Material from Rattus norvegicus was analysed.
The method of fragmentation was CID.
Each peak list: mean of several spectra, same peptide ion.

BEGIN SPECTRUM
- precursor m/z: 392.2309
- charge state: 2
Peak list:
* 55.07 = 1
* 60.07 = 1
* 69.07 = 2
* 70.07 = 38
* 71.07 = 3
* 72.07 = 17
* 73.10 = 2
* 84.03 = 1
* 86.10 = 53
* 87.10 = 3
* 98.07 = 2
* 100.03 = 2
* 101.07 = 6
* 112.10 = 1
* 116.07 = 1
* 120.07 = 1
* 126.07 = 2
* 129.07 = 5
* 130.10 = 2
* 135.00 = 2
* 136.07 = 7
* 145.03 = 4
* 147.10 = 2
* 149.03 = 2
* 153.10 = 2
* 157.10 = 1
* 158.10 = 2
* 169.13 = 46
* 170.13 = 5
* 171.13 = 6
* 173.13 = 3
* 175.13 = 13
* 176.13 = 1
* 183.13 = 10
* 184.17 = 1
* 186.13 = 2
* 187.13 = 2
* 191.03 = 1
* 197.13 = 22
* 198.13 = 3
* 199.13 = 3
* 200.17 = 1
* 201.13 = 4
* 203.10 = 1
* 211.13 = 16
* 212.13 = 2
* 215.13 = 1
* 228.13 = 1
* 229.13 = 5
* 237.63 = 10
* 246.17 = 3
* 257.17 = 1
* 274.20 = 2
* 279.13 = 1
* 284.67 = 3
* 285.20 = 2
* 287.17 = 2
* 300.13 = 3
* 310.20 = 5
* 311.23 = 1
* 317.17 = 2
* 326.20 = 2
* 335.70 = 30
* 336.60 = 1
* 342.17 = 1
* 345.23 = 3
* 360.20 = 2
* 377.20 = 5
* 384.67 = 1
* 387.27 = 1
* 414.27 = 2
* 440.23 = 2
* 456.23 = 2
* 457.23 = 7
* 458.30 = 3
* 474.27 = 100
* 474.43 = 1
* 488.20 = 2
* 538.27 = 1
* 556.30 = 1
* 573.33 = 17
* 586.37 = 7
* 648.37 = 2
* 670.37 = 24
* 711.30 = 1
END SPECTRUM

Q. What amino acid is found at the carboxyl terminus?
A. Arginine [R].

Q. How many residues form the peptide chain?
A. Residues: 7.

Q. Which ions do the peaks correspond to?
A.
70.07,immonium P
86.10,immonium L/I
158.10,y_1-NH3+
169.13,internal PV-CO
170.13,internal PV-CO iso1
197.13,internal PV
198.13,internal PV iso1
229.13,y_2-NH3+
237.63,y_4++
246.17,y_2+
287.17,y_5++
335.70,y_6++
377.20,y_3+
457.23,y_4-NH3+
474.27,y_4+
556.30,y_5-NH3+
573.33,y_5+
670.37,y_6+

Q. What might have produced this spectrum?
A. {"IPVPMAR": "very likely, 95%"}

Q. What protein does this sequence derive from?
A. Cytochrome P450 4A14 (Cyp4a14, P20817), residues 484 to 490.

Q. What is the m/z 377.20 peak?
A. The signal at m/z 377.20 corresponds to y_3+, namely the last 3 residues (MAR), charge 1+.

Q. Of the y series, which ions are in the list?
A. y2, y3, y4, y5 and y6.

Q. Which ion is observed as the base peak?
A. Assignment for m/z 474.27: y_4+, i.e. the last 4 residues (PMAR), charge 1+.